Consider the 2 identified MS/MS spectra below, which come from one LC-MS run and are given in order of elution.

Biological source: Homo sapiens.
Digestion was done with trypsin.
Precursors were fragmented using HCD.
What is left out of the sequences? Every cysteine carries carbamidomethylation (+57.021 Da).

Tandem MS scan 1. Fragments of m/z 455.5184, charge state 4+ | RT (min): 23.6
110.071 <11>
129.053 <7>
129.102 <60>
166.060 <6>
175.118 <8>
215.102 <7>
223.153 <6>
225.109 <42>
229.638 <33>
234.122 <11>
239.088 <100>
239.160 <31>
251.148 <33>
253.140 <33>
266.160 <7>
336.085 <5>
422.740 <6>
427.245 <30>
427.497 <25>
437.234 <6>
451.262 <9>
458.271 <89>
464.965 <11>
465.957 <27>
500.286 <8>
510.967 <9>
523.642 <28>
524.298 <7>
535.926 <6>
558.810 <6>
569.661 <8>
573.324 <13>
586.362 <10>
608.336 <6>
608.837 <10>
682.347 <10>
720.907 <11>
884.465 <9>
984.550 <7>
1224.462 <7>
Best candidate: LHKPKATQTEVKPSVR 0.90
Ions assigned: 175.118 (y1); 458.271 (y4); 229.638 (y4²⁺); 586.362 (y5); 608.336 (y11²⁺); 720.907 (y13²⁺); 523.642 (y14³⁺); 427.245 (y15⁴⁺); 251.148 (b2); 558.810 (b10-H2O²⁺); 608.837 (b11-NH3²⁺); 223.153 (a2); 451.262 (precursor-NH3⁴⁺); 110.071 (imm(H)); 427.497 (y15⁴⁺ isotope)

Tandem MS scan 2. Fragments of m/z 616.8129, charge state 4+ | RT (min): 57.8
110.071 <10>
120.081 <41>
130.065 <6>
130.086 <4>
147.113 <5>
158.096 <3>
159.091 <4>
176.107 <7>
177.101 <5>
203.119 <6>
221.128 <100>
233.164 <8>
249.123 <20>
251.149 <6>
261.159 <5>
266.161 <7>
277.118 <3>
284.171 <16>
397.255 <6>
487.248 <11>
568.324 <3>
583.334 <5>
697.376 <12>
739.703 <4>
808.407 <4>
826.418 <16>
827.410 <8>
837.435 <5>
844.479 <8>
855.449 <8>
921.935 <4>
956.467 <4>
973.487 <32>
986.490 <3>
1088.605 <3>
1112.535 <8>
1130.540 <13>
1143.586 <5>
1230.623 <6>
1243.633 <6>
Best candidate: TFFIIHGWTMSGIFENWLHK 0.99
Ions assigned: 147.113 (y1); 284.171 (y2); 397.255 (y3); 583.334 (y4); 697.376 (y5); 826.418 (y6); 973.487 (y7); 487.248 (y7²⁺); 1143.586 (y9); 1230.623 (y10); 921.935 (y15²⁺); 249.123 (b2); 130.086 (y1-NH3); 266.161 (y2-H2O); 808.407 (y6-H2O); 956.467 (y7-NH3); 221.128 (a2); 233.164 (internal-FI-CO); 251.149 (internal-IH); 261.159 (internal-FI); 277.118 (internal-FE); 110.071 (imm(H)); 120.081 (imm(F)); 159.091 (imm(W))